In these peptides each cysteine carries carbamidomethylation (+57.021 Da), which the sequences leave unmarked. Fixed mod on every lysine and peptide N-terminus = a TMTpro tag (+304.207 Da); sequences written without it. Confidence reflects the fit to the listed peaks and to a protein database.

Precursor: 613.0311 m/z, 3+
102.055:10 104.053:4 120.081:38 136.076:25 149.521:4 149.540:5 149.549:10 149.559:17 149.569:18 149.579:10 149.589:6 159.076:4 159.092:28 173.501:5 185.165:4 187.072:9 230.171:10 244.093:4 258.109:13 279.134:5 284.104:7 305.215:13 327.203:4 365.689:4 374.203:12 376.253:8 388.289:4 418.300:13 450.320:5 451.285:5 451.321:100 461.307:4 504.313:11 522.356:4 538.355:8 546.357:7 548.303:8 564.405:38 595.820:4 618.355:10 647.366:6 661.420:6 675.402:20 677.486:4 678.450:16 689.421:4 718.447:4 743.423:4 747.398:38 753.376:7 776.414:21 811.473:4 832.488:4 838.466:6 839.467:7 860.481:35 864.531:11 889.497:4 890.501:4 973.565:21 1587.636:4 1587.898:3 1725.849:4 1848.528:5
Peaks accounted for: 451.321 is y1, 564.405 is y2, 678.450 is y3, 864.531 is y4, 376.253 is b1, 504.313 is b2, 618.355 is b3, 747.398 is b4, 860.481 is b5, 973.565 is b6, 661.420 is y3-NH3, 832.488 is a5, 244.093 is int NE, 102.055 is E immonium, 159.092 is W immonium, 305.215 is cleaved tag
Interpretation: AQNELIWNIK, 99%
PTMs: only the fixed ones; Elemental formula: C72[13C]14H139N17[15N]4O22; Error: -2.2 ppm; Bond coverage: 9 of 9; Source protein: Poly [ADP-ribose] polymerase 1 (Parp1, P11103); Location: 240-249; Taxon: Mus musculus; Residues whose order the peaks leave open: none

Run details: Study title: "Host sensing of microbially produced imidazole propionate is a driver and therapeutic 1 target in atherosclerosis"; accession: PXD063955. The origin of the sample is Mus musculus. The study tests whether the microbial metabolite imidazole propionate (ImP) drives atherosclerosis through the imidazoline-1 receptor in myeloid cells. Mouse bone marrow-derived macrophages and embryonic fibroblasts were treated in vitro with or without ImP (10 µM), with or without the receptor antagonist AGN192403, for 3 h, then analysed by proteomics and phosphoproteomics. The digesting enzyme was trypsin. MS instrument: Orbitrap Fusion | fragmentation: HCD.